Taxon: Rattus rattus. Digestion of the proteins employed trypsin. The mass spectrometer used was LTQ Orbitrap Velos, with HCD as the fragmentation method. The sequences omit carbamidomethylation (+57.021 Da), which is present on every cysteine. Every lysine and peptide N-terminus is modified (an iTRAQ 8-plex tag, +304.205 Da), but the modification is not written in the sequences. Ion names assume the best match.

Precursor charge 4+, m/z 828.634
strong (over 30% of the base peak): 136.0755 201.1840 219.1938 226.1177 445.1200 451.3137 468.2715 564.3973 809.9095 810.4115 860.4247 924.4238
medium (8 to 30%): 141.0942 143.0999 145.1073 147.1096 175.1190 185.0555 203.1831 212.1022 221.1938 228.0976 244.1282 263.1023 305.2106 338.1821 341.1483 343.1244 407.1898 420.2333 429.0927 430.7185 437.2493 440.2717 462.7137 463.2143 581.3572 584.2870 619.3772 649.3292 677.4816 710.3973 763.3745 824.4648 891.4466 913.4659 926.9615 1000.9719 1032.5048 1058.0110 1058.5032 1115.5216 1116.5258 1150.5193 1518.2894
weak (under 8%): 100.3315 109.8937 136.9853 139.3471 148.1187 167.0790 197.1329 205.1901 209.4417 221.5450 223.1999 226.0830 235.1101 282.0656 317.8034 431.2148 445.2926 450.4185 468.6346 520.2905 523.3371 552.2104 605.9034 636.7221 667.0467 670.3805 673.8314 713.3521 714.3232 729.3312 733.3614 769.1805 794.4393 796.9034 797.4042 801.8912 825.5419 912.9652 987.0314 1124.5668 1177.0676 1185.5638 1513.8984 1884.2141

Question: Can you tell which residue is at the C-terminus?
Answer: R, arginine.

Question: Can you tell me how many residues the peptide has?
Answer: Residue count: 24.

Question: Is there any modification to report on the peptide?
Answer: Yes, list oxidation on M21.

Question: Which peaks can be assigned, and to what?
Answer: y1 +R (175.1190), y2 +Y (338.1821), y3 +V (437.2493), y4 +M[Oxidation] (584.2870), y7 +PNE (924.4238), y7++ (462.7137), b1 +Y (468.2715), b2 +L (581.3572), b3 +E (710.3973), b10++ (809.9095), b11++ +Y (891.4466), b12++ +A (926.9615), b14++ +FD (1058.0110), b15++ +D (1115.5216), y4-CH4SO (520.2905), y5-CH4SO (649.3292), y6-CH4SO (763.3745), y7-CH4SO (860.4247), y7-CH4SO++ (430.7185), b16-NH3++ (1150.5193), b17-H2O++ (1185.5638), int(PNE) (341.1483), imm(Y) (136.0755), tag ion (305.2106), y7-CH4SO++ isotope (431.2148), b10++ isotope (810.4115), b14++ isotope (1058.5032)

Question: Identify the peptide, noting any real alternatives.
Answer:
1. YLENQTFRFDYAFDDSAPNEM[Oxidation]VYR | 0.99

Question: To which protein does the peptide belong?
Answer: Kinesin-like protein KIF2A (Kif2a, Q9WV63, Rattus norvegicus), residues 267 to 290; it is shared, with other genes numbering 1.